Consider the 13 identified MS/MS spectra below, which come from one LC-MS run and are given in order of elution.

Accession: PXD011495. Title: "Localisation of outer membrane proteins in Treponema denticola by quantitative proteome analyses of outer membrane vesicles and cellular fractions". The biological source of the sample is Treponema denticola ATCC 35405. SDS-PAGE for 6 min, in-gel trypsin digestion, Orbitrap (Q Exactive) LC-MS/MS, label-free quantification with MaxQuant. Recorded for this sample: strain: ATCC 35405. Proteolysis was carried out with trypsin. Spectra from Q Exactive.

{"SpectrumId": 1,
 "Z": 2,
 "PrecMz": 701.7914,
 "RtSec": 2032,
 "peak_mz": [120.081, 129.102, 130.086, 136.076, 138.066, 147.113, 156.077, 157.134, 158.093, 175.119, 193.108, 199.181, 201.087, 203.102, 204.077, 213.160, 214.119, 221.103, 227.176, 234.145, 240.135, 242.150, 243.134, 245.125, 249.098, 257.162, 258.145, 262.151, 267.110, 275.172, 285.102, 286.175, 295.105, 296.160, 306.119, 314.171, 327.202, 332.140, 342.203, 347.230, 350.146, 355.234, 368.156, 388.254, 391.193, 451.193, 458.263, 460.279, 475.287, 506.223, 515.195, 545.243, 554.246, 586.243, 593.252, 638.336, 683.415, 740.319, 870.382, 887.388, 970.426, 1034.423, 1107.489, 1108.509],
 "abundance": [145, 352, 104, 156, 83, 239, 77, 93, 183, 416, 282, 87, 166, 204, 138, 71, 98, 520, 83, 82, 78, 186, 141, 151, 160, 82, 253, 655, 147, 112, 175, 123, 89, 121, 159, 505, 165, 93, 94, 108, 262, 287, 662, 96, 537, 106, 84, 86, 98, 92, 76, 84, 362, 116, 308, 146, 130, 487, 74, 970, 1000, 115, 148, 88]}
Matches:
  TEHM[+15.9949]FFSDESR via the M+1 peak (confidence 0.99)
Share of listed intensity explained: 51%
Bonds covered: 9 of 10
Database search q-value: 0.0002
Protein match: Pyruvate, phosphate dikinase (ppdK, Q73MK7)
Precursor neutral mass: 1401.568 Da (M+1 peak)
Ion assignments:
immonium F	120.081
y1-NH3	158.093
y1	175.119
a2	203.102
y2-NH3	245.125
y2	262.151
b3-H2O	350.146
b3	368.156
y3	391.193
b4-CH4SO	451.193
y4	506.223
b4	515.195
y9-CH4SO++	554.246
y9++	586.243
y5	593.252
y6	740.319
y7	887.388
y8-CH4SO	970.426
y8	1034.423
y9-CH4SO	1107.489

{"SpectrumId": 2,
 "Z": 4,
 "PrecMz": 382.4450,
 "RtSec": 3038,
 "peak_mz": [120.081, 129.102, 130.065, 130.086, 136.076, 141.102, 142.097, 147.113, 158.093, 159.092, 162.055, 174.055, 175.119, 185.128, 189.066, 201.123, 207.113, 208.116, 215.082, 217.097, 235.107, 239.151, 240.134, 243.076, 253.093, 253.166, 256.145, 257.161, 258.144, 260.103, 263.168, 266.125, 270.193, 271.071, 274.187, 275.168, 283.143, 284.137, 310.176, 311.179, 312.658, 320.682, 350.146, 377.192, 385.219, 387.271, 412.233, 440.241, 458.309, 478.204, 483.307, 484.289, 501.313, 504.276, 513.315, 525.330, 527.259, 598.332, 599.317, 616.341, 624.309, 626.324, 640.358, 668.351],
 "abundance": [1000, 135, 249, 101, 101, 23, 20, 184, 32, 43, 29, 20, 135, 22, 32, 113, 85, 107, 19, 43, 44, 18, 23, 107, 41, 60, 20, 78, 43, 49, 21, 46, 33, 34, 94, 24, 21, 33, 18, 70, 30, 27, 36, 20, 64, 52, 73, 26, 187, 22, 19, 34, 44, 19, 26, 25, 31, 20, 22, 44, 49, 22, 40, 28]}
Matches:
  FDIRPWSPDHQK via the M+1 peak (confidence 0.85)
  another sequence or form (confidence 0.15)
Share of listed intensity explained: 46%
Bonds covered: 5 of 11
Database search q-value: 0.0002
Protein match: Transcriptional coactivator p15 (PC4) C-terminal domain-containing protein (TDE_2571, Q73K20)
Precursor neutral mass: 1525.751 Da (M+1 peak)
Ion assignments:
immonium F	120.081
y1-H2O	129.102
y1-NH3	130.086
y1	147.113
immonium W	159.092
a2	235.107
y2-H2O	257.161
y2-NH3	258.144
y2	275.168
y5++	312.658
int. PDH	350.146
int. DIR	385.219
y3	412.233
int. RPW	440.241
int. PDHQ	478.204
y4	527.259
y5	624.309

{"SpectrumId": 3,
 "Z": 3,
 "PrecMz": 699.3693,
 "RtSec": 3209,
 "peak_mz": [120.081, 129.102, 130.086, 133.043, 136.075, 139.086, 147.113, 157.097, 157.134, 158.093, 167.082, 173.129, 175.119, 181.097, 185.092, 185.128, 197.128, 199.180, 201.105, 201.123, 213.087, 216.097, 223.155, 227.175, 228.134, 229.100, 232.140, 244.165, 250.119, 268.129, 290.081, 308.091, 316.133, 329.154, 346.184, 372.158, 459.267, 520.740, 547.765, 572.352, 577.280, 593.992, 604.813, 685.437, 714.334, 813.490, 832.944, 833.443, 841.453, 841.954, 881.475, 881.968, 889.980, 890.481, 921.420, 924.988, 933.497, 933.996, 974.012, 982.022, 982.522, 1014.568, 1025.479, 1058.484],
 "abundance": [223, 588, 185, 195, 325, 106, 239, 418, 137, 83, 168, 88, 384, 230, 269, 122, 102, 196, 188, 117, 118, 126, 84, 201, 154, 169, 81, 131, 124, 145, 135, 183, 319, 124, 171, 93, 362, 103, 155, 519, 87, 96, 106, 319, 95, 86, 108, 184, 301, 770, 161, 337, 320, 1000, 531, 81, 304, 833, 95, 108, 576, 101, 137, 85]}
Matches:
  MPSPPGRVEENSQIIINGR via the M+2 peak (confidence 0.99)
Share of listed intensity explained: 52%
Bonds covered: 12 of 18
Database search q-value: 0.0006
Protein match: Oligopeptide/dipeptide ABC transporter, ATP-binding protein (TDE_1075, Q73NS7)
Precursor neutral mass: 2095.086 Da (M+2 peak)
Ion assignments:
y1-NH3	158.093
y1	175.119
a2	201.105
b2	229.100
y2	232.140
b3	316.133
y3-NH3	329.154
y3	346.184
y4	459.267
y5	572.352
y6	685.437
y7	813.490
y15-NH3++	832.944
y15-NH3++ isotope	833.443
y15++	841.453
y15++ isotope	841.954
y16-NH3++	881.475
y16++	889.980
y16++ isotope	890.481
y17-NH3++	924.988
y17++	933.497
y17++ isotope	933.996
y18++	982.022
y18++ isotope	982.522
y9	1014.568

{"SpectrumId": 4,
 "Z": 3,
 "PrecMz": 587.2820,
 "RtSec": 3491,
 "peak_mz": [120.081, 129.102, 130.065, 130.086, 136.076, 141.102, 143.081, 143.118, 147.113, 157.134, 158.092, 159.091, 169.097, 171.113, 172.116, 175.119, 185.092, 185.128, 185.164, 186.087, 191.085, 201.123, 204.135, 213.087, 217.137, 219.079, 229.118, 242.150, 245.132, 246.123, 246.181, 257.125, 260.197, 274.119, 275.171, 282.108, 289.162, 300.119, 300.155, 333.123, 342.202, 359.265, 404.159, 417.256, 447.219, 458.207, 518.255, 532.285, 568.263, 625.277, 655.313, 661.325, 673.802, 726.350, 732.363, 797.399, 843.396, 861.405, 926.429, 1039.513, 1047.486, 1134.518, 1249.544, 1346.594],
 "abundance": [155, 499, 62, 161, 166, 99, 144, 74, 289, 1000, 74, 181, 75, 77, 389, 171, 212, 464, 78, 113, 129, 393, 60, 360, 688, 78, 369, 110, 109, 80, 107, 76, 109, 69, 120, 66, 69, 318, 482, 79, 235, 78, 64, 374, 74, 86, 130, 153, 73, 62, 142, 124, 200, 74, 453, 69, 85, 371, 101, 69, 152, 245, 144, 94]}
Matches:
  ALDLPDSWEAEDKNR via the M+1 peak (confidence 0.99)
Share of listed intensity explained: 58%
Bonds covered: 13 of 14
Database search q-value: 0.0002
Protein match: ABC transporter, permease protein, putative (TDE_1851, Q73LL1)
Precursor neutral mass: 1758.824 Da (M+1 peak)
Ion assignments:
a2	157.134
y1-NH3	158.092
immonium W	159.091
y1	175.119
int. PD-CO	185.092
b2	185.128
int. LD-CO	201.123
int. PD	213.087
int. LD	229.118
int. SW-CO	246.123
int. SW	274.119
int. PDS-H2O	282.108
y2	289.162
int. PDS	300.119
b3	300.155
int. LDL	342.202
y3	417.256
y4	532.285
y10++	625.277
y5	661.325
y11++	673.802
y6	732.363
y7-H2O	843.396
y7	861.405
y8	1047.486
y9	1134.518
y10	1249.544
y11	1346.594

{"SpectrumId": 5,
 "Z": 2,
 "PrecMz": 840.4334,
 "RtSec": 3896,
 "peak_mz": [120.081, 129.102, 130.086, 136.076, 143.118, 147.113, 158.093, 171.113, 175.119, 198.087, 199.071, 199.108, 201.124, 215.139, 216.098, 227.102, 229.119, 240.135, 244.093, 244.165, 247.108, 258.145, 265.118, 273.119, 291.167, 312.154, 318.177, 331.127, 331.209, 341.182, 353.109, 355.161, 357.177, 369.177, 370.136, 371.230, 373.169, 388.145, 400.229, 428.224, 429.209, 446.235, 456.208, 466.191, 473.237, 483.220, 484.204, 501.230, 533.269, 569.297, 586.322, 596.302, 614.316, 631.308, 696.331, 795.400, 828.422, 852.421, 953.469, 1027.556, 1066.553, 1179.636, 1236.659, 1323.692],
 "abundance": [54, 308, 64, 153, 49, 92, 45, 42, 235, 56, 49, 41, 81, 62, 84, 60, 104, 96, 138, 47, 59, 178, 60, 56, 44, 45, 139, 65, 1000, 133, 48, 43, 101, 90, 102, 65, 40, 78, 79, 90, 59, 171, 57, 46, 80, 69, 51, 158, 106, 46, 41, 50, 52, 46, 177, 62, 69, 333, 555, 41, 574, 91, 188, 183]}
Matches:
  IDQSGIITGVYSN[+0.9840]GVR (confidence 0.98)
Share of listed intensity explained: 75%
Bonds covered: 13 of 15
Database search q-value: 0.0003
Protein match: Flagellar hook protein FlgE (flgE, F7IUZ4)
Precursor neutral mass: 1678.852 Da
Ion assignments:
immonium Y	136.076
int. GI-CO	143.118
y1-NH3	158.093
int. GI	171.113
y1	175.119
int. QS-H2O	198.087
a2	201.124
int. IT	215.139
int. QS	216.098
b2	229.119
int. SGI-H2O	240.135
int. DQ	244.093
int. SGI	258.145
int. QSG	273.119
int. DQS	331.127
y3	331.209
b3	357.177
int. SGII	371.230
int. DQSG	388.145
y4-H2O	428.224
y4-NH3	429.209
y4	446.235
a5	473.237
b5-H2O	483.220
b5-NH3	484.204
b5	501.230
y5	533.269
a6	586.322
b6-H2O	596.302
b6	614.316
y6	696.331
y7	795.400
y8	852.421
y9	953.469
y10	1066.553
y11	1179.636
y12	1236.659
y13	1323.692

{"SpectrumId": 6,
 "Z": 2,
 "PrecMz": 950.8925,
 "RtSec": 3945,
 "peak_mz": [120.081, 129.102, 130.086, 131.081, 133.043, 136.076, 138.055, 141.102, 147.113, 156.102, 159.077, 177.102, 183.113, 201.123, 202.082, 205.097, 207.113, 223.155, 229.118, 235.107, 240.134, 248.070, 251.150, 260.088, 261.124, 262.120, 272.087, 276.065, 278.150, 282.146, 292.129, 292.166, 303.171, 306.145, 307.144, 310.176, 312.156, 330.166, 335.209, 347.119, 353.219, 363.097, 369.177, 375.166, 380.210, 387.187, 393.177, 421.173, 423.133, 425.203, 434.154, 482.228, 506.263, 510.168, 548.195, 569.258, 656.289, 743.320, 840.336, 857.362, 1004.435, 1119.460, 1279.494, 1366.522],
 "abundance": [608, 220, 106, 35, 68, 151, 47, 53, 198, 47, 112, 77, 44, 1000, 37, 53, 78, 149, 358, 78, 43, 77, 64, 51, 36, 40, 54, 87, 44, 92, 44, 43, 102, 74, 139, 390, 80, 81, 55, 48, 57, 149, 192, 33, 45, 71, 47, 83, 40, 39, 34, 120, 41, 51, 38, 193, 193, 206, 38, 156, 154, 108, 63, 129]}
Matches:
  DITGFSC[+57.0215]DFNSSSGDYK via the M+1 peak (confidence 0.99)
Share of listed intensity explained: 82%
Bonds covered: 15 of 16
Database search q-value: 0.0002
Protein match: DUF4097 domain-containing protein (TDE_1037, Q73NW5)
Precursor neutral mass: 1899.770 Da (M+1 peak)
Ion assignments:
immonium F	120.081
y1-H2O	129.102
y1-NH3	130.086
int. TG-CO	131.081
immonium C(cam)	133.043
immonium Y	136.076
y1	147.113
int. TG	159.077
int. GF-CO	177.102
a2	201.123
int. NS	202.082
int. GF	205.097
int. FS-CO	207.113
b2	229.118
int. FS	235.107
int. SC[+57.0215]	248.070
int. SGD	260.088
int. FN	262.120
int. C[+57.0215]D	276.065
int. GFS	292.129
y2-H2O	292.166
int. TGF	306.145
y2	310.176
b3-H2O	312.156
b3	330.166
int. SSGD	347.119
int. SC[+57.0215]D	363.097
b4-H2O	369.177
b4	387.187
int. TGFS	393.177
int. C[+57.0215]DF	423.133
y3	425.203
y4	482.228
int. FSC[+57.0215]D	510.168
y5	569.258
y6	656.289
y7	743.320
y8-NH3	840.336
y8	857.362
y9	1004.435
y10	1119.460
y11	1279.494
y12	1366.522

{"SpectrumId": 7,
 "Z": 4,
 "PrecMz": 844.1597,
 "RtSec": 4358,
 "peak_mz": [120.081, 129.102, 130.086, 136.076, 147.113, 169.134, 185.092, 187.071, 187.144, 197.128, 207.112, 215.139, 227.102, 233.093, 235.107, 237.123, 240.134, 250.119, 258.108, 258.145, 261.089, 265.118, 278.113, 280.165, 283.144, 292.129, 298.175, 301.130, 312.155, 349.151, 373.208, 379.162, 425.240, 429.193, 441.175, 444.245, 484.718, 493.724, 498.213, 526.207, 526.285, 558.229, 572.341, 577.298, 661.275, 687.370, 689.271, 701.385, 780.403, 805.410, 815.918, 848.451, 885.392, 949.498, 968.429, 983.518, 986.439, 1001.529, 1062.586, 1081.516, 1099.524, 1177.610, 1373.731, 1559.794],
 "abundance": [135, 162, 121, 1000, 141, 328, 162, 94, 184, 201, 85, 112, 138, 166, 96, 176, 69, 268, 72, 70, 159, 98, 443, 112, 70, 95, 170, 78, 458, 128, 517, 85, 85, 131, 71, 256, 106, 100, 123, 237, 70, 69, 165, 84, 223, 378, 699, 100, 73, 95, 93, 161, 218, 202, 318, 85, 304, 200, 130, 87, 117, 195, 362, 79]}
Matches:
  MEGAHYPVTITTYNYAGEPVDLTFEKAPEK via the M+2 peak (confidence 0.95)
Share of listed intensity explained: 92%
Bonds covered: 18 of 29
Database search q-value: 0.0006
Protein match: Iron compound ABC transporter, periplasmic iron compound-binding protein, putative (TDE_0758, Q73PN9)
Precursor neutral mass: 3372.610 Da (M+2 peak)
Ion assignments:
immonium F	120.081
y1-H2O	129.102
y1-NH3	130.086
immonium Y	136.076
y1	147.113
int. PV-CO	169.134
int. EG	187.071
int. TI-CO	187.144
int. PV	197.128
int. YA-CO	207.112
int. TI	215.139
int. EP	227.102
a2	233.093
int. YA	235.107
int. TY-CO	237.123
int. YN-CO	250.119
int. EGA	258.108
y2-H2O	258.145
b2	261.089
int. TY	265.118
int. YN	278.113
int. PVT-H2O	280.165
int. YAG	292.129
int. PVT	298.175
int. HY	301.130
int. PVD	312.155
int. NYA	349.151
y3	373.208
int. TYN	379.162
int. PVDL	425.240
int. YNY	441.175
y4	444.245
b9-H2O++	484.718
b9++	493.724
a5	498.213
b5	526.207
int. PVDLT	526.285
y5	572.341
a6	661.275
y12++	687.370
b6	689.271
y6	701.385
y14++	780.403
y15++	815.918
y7	848.451
b8	885.392
y8	949.498
b9-H2O	968.429
b9	986.439
y9	1062.586
b10-H2O	1081.516
b10	1099.524
y10	1177.610
y12	1373.731
y14	1559.794

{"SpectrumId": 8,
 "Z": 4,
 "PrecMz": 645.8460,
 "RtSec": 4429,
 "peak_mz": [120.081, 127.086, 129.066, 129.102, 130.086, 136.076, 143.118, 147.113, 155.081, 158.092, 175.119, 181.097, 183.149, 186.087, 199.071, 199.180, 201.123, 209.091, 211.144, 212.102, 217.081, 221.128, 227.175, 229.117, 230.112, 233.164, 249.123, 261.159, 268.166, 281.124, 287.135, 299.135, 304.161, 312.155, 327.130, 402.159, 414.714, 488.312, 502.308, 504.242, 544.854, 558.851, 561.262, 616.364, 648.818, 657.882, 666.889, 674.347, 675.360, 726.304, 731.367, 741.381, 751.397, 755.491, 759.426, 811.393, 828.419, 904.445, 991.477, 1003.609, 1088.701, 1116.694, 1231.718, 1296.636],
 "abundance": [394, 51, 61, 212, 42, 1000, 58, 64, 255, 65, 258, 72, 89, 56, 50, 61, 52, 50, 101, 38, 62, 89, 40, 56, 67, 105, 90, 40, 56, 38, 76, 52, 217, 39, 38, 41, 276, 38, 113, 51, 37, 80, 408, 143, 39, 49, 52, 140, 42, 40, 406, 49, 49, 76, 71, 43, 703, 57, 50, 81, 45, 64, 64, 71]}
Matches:
  FKRPIITFIDTQGAYPGLGAEER via the M+1 peak (confidence 0.98)
Share of listed intensity explained: 85%
Bonds covered: 14 of 22
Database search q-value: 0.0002
Protein match: Acetyl-coenzyme A carboxylase carboxyl transferase subunit alpha (accA, Q73Q55)
Precursor neutral mass: 2579.355 Da (M+1 peak)
Ion assignments:
immonium F	120.081
int. PG-CO	127.086
int. GA	129.066
immonium Y	136.076
int. PG	155.081
y1-NH3	158.092
y1	175.119
int. PI-CO	183.149
int. QG	186.087
int. DT-H2O	199.071
int. II-CO	199.180
int. ID-CO	201.123
int. PI	211.144
int. TQ-H2O	212.102
int. DT	217.081
int. TF-CO	221.128
int. II	227.175
int. ID	229.117
int. TQ	230.112
int. FI-CO	233.164
int. TF	249.123
int. FI	261.159
int. PGL	268.166
y2-NH3	287.135
y2	304.161
int. DTQG	402.159
y8++	414.714
b8++	502.308
y4	504.242
b9++	558.851
y5	561.262
b10++	616.364
b11-H2O++	657.882
b11++	666.889
y6	674.347
y7	731.367
b6	755.491
b13++	759.426
y8-NH3	811.393
y8	828.419
y9	991.477
b8	1003.609
a9	1088.701
b9	1116.694
b10	1231.718

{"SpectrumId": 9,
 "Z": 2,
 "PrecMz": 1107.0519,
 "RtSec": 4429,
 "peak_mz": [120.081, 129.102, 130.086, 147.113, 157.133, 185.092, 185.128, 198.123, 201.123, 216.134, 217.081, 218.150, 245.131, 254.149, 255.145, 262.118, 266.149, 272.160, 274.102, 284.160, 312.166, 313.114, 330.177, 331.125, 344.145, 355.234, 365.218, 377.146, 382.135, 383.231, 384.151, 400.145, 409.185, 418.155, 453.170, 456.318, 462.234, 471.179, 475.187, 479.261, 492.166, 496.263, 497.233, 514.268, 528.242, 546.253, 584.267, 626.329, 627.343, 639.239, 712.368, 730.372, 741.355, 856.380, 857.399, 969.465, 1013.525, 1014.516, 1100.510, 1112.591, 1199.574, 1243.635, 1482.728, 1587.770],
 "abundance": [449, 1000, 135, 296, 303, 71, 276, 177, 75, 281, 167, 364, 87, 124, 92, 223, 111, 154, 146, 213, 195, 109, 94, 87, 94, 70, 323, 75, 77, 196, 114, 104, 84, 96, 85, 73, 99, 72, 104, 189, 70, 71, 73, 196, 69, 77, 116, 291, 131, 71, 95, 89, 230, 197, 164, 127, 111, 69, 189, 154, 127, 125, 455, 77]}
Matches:
  ALSEGGSKPSVVMIDDFNFAK via the M+1 peak (confidence 0.99)
Share of listed intensity explained: 82%
Bonds covered: 13 of 20
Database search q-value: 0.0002
Protein match: KaiC-like domain-containing protein (TDE_1050, Q73NV2)
Precursor neutral mass: 2212.089 Da (M+1 peak)
Ion assignments:
immonium F	120.081
y1-H2O	129.102
y1-NH3	130.086
y1	147.113
a2	157.133
int. PS	185.092
b2	185.128
int. SK-H2O	198.123
y2-NH3	201.123
int. SK	216.134
int. SE	217.081
y2	218.150
int. MI	245.131
b3-H2O	254.149
int. FN	262.118
int. PSV-H2O	266.149
b3	272.160
int. SEG	274.102
int. PSV	284.160
int. GGSK	330.177
int. SEGG	331.125
int. IDD	344.145
y3	365.218
int. DFN	377.146
int. PSVV	383.231
int. FNF	409.185
y4-NH3	462.234
int. MIDD	475.187
y4	479.261
b6-H2O	497.233
int. PSVVM	514.268
b7-H2O	584.267
y5	626.329
b8-H2O	712.368
b8	730.372
y6	741.355
y7	856.380
y8	969.465
b11	1013.525
y9	1100.510
b12	1112.591
y10	1199.574
b13	1243.635
y13	1482.728

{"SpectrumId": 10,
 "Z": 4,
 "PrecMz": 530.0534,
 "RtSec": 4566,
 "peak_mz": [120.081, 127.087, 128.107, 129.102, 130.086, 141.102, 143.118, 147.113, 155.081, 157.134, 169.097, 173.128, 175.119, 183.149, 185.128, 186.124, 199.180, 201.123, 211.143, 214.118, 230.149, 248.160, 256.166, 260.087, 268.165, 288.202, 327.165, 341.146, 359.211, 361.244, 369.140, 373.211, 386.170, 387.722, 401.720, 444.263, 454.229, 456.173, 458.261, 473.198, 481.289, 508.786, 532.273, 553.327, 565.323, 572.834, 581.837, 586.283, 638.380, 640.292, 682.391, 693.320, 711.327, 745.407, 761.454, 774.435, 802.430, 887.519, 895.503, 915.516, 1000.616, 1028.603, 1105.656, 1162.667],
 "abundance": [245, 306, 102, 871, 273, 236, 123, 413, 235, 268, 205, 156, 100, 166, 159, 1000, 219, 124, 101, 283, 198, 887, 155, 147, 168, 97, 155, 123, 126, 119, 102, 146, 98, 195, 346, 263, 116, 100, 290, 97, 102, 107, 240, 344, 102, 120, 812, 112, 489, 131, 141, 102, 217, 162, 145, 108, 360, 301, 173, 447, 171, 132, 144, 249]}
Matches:
  NVGDSIAAILGPLGRPSHITK via the M+1 peak (confidence 0.99)
Share of listed intensity explained: 63%
Bonds covered: 12 of 20
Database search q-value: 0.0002
Protein match: Oxidoreductase, NAD-binding (TDE_0408, Q73QN5)
Precursor neutral mass: 2116.184 Da (M+1 peak)
Ion assignments:
int. GP-CO	127.087
y1-H2O	129.102
y1-NH3	130.086
y1	147.113
int. GP	155.081
int. IA-CO	157.134
int. SI-CO	173.128
int. PL-CO	183.149
int. IA	185.128
a2	186.124
int. SI	201.123
int. PL	211.143
b2	214.118
y2-H2O	230.149
y2	248.160
int. IAA	256.166
int. GDS	260.087
int. LGP	268.165
y3	361.244
b4-NH3	369.140
b4	386.170
b5-NH3	456.173
b5	473.198
y10++	553.327
y11-H2O++	572.834
y11++	581.837
b6	586.283
y12++	638.380
b7-NH3	640.292
y6	682.391
b8-NH3	711.327
y8	895.503
y10	1105.656
y11	1162.667

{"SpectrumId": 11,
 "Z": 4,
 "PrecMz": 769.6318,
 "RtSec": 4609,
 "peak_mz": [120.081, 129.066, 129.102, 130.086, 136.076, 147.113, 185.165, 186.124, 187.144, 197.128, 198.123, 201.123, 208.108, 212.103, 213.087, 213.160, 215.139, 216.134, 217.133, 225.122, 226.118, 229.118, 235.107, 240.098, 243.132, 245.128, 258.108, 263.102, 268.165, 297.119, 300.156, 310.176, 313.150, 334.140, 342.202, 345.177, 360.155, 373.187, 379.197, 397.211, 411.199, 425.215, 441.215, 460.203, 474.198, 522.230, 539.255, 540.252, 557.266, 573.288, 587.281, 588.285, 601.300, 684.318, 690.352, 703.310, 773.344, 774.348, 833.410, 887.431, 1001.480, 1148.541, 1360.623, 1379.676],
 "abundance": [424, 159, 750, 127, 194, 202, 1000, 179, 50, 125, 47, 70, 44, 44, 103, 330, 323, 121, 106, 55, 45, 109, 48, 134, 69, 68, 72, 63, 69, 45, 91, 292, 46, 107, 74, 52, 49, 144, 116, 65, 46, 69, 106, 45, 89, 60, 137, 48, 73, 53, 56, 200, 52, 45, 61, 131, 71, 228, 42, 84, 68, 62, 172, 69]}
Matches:
  LVEQGKNPFQLDSKEPDFNLADFMYK via the M+2 peak (confidence 0.90)
Share of listed intensity explained: 76%
Bonds covered: 12 of 25
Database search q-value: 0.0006
Protein match: Pyruvate ferredoxin/flavodoxin oxidoreductase family protein (TDE_0665, Q73PY0)
Precursor neutral mass: 3074.498 Da (M+2 peak)
Ion assignments:
immonium F	120.081
y1-H2O	129.102
y1-NH3	130.086
immonium Y	136.076
y1	147.113
a2	185.165
int. GK	186.124
int. SK-H2O	198.123
int. VE-CO	201.123
int. NP	212.103
int. PD	213.087
b2	213.160
int. SK	216.134
int. PF-CO	217.133
int. VE	229.118
int. DF-CO	235.107
int. EQ-H2O	240.098
int. PF	245.128
int. EQ	258.108
int. DF	263.102
int. LAD	300.156
y2	310.176
int. ADF	334.140
b3	342.202
int. SKE	345.177
int. PDF	360.155
int. PFQ	373.187
y3	441.215
int. DSKE	460.203
int. PDFN	474.198
int. PDFNL	587.281
y4	588.285
int. PFQLD	601.300
y5	703.310
y6	774.348
y7	887.431
y8	1001.480
y9	1148.541
y11	1360.623

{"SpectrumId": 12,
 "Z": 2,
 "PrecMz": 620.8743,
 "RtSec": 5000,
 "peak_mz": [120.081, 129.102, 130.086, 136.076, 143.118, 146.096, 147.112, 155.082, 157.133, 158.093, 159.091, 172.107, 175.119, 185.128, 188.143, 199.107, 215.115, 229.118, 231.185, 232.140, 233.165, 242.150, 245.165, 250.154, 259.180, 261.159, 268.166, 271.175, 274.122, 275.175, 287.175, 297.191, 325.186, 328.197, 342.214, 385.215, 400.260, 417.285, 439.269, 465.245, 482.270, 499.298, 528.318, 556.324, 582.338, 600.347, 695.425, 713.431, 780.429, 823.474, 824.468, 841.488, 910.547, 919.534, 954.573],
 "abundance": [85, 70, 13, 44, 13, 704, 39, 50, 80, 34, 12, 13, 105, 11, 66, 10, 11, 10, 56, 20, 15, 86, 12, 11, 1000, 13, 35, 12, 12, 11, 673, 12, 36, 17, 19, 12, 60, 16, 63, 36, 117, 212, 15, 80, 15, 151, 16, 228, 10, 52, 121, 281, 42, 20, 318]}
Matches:
  [+26.0157]-IFIQLTPGLGR (confidence 0.85)
  another sequence or form (confidence 0.15)
Share of listed intensity explained: 72%
Bonds covered: 7 of 10
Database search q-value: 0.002
Protein match: Enoate reductase, putative (TDE_2205, Q73KL3)
Precursor neutral mass: 1239.734 Da
Ion assignments:
immonium F	120.081
int. PG	155.082
y1-NH3	158.093
y1	175.119
int. TP	199.107
y2-NH3	215.115
y2	232.140
int. FI-CO	233.165
int. IQ	242.150
y5++	250.154
a2	259.180
int. FI	261.159
int. PGL	268.166
b2	287.175
int. PGLG	325.186
y3-NH3	328.197
b3	400.260
y5-NH3	482.270
y5	499.298
b4	528.318
y6-H2O	582.338
y6	600.347
y7-H2O	695.425
y7	713.431
y8-H2O	823.474
y8-NH3	824.468
y8	841.488
y9	954.573

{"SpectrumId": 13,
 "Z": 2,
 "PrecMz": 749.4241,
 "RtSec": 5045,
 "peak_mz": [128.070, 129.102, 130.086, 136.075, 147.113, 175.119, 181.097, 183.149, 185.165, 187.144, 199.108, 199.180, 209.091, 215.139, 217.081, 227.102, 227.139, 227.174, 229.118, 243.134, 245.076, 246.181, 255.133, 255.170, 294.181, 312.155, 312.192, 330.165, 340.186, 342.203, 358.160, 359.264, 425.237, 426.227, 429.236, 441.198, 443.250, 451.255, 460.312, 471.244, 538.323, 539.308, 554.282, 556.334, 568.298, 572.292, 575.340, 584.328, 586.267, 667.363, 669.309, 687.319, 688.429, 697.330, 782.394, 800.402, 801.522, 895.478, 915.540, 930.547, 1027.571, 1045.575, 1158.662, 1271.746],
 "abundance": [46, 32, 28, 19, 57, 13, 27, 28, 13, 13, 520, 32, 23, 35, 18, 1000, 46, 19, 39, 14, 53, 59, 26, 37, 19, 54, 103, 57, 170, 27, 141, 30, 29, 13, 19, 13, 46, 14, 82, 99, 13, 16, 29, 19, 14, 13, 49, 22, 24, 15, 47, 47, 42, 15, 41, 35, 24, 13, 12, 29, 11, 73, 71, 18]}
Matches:
  [+26.0157]-EAIIDELLDTLVK (confidence 0.90)
Share of listed intensity explained: 82%
Bonds covered: 10 of 12
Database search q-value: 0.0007
Protein match: PTS system, IIA component (TDE_0062, Q73RM6)
Precursor neutral mass: 1496.834 Da
Ion assignments:
a1	128.070
y1-H2O	129.102
y1-NH3	130.086
y1	147.113
int. TL-CO	187.144
a2	199.108
int. II-CO	199.180
b2-H2O	209.091
int. TL	215.139
int. DT	217.081
b2	227.102
int. II	227.174
int. ID	229.118
int. EL	243.134
int. DE	245.076
y2	246.181
int. LDT-H2O	312.155
a3	312.192
int. LDT	330.165
b3	340.186
int. IID	342.203
int. IDE	358.160
y3	359.264
int. DTLV	429.236
int. LLDT	443.250
y4	460.312
int. IIDE	471.244
b5	568.298
y5	575.340
y6	688.429
y8	930.547
y9-H2O	1027.571
y9	1045.575
y10	1158.662
y11	1271.746